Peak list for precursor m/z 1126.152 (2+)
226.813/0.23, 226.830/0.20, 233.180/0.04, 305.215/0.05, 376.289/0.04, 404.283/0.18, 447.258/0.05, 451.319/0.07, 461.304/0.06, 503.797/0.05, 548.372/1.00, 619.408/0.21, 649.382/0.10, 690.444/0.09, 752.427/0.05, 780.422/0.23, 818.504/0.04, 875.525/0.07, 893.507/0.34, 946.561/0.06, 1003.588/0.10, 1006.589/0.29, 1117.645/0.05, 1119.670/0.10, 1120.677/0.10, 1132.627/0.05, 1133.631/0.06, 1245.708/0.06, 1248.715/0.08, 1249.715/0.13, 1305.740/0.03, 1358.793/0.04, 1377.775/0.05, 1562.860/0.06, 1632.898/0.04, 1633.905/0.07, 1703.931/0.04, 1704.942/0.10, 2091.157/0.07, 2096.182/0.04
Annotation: y1 +K[TMTpro] at 451.32 | y2 +P at 548.37 | y3 +A at 619.41 | y4 +A at 690.44 | y6 +GA at 818.50 | y7 +G at 875.53 | y8 +A at 946.56 | y9 +G at 1003.59 | y10 +E at 1132.63 | y11 +L at 1245.71 | y12 +I at 1358.79 | b1 +[TMTpro]-V at 404.28 | b2 +G at 461.30 | b4 +ST at 649.38 | b5 +M at 780.42 | b6 +I at 893.51 | b7 +I at 1006.59 | b8 +L at 1119.67 | b9 +E at 1248.72 | b10 +G at 1305.74 | b15 at 1632.90 | b16 +A at 1703.93 | a1 at 376.29 | a5 at 752.43 | prec-NH3^2+ at 1117.65 | cleaved tag at 305.22 | b8 13C at 1120.68 | y10 13C at 1133.63 | b15 13C at 1633.91
Hits:
1. [TMTpro]-VGSTMIILEGAGGAAAPK[TMTpro] (secure, 99%)
Modified residues: a TMTpro tag on the N-terminus and a TMTpro tag on K18
Chemical formula: C87[13C]14H173N21[15N]4O29S
Monoisotopic mass: 2250.2903 Da
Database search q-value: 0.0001
Protein's organism: Bdellovibrio bacteriovorus
Measured neutral mass: 2250.289 Da
Residues whose order the peaks leave open: S3-T4, G13-A14

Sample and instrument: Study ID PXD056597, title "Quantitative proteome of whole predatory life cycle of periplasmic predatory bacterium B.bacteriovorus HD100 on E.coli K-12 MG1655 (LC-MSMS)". The sample comes from Bdellovibrio bacteriovorus HD100. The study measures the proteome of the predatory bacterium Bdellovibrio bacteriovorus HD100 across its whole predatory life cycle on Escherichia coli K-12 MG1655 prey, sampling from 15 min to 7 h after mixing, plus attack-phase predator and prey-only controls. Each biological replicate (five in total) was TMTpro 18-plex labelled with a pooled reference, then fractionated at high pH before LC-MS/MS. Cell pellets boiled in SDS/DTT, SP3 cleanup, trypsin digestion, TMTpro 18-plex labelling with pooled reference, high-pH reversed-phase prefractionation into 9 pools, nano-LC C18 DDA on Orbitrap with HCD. Sample details: strain: HD100 and K-12 MG1655; material: cell pellet; genotype: wild type; medium: Ca/HEPES buffer. Digestion was done with trypsin. Tandem mass spectra were obtained on Orbitrap Fusion Lumos.